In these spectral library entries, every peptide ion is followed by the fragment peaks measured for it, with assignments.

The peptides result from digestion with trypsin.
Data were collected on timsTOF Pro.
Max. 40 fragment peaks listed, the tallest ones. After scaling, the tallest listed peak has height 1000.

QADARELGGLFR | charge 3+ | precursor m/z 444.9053
- 1314.694 1000
- 1204.643 529 y11
- 1133.600 781 y10
- 1003.580 216
- 1000.556 157 y9-H2O
- 995.469 96
- 951.506 166
- 948.546 155
- 930.502 269 y8-NH3
- 882.442 91
- 854.440 96
- 791.439 387 y7
- 784.424 92
- 773.439 95 y7-H2O
- 673.370 94
- 662.399 132 y6
- 654.278 576 b6-NH3
- 626.287 481
- 621.315 92
- 619.246 128
- 608.274 141
- 601.365 153
- 585.305 255
- 558.286 217
- 549.309 395 y5
- 538.279 89
- 529.260 118
- 527.285 126
- 525.223 107
- 510.293 432
- 509.797 140 y9^2
- 508.221 104
- 492.285 242 y4
- 442.279 92
- 437.231 95
- 435.266 132 y3
- 432.217 119
- 357.184 97 int(ARE)
- 313.161 89
- 308.170 91
Confidence in the match: near certain, 99%

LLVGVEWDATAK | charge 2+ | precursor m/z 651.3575
- 1301.684 246
- 1215.639 85
- 1188.621 120 y11
- 1162.482 65
- 1081.556 92
- 1075.535 803 y10
- 979.473 157
- 976.470 1000 y9
- 959.465 135 y9-NH3
- 958.434 69
- 940.471 67
- 929.439 129
- 919.455 373 y8
- 888.494 84
- 883.437 72
- 868.529 82
- 856.395 74
- 834.434 55
- 830.353 113
- 822.384 162
- 820.374 347 y7
- 788.340 74
- 759.388 119
- 757.335 165
- 741.313 160
- 731.335 82
- 729.362 99
- 691.335 360 y6
- 686.306 118
- 680.383 56
- 674.291 122
- 596.306 75
- 593.284 58
- 538.278 64 y10^2
- 522.248 64
- 512.748 60
- 505.621 104
- 494.693 62
- 470.262 57
- 429.241 65
Confidence in the match: near certain, 99%

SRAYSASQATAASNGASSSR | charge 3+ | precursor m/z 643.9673
- 1572.267 233
- 1423.642 321 b15
- 1165.538 197 b12
- 1094.520 144 b11
- 1077.511 610 b11-NH3
- 1058.476 228
- 1008.471 487 y11
- 1005.471 443 b10-H2O
- 981.475 139
- 977.461 276
- 922.425 353 b9
- 909.418 191
- 907.414 482 y10
- 852.396 496
- 851.395 251 b8
- 844.412 131
- 836.382 1000 y9
- 833.404 130 b8-H2O
- 765.349 761 y8
- 748.321 158 y8-NH3
- 723.342 585 b7
- 705.335 163 b7-H2O
- 678.316 393 y7
- 637.959 406 prec-H2O^3
- 637.317 149
- 636.303 514 b6
- 635.064 131
- 632.290 450
- 604.268 168
- 595.273 310 y13-H2O^2
- 594.797 159
- 564.270 453 y6
- 538.760 200 b11-H2O^2
- 512.236 355 b10^2
- 508.236 171
- 444.210 123
- 426.209 207 b8^2
- 419.198 142
- 362.182 137
- 349.179 156 y3
Confidence in the match: near certain, 99%

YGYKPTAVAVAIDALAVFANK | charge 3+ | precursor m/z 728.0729
- 1951.115 128
- 1637.940 225
- 1420.745 369 b14
- 1307.752 284
- 1235.665 183
- 1132.618 445 y11
- 1121.577 595 b11
- 1096.769 176
- 1096.158 144
- 1061.584 406 y10
- 1050.566 318 b10
- 1022.508 179
- 1011.088 120
- 990.657 291
- 951.489 925 b9
- 948.506 1000 y9
- 914.104 111
- 880.455 274 b8
- 833.485 441 y8
- 781.388 229 b7
- 762.451 417 y7
- 686.381 113
- 675.359 107 b13^2
- 649.361 632 y6
- 597.943 100
- 593.029 120
- 578.326 277 y5
- 569.339 176
- 561.801 225
- 555.310 189
- 526.281 231
- 525.788 161 b10^2
- 495.515 113
- 491.064 103
- 479.257 156 y4
- 476.752 237
- 475.347 210
- 422.979 105
- 406.973 105
- 391.690 114
Confidence in the match: near certain, 99%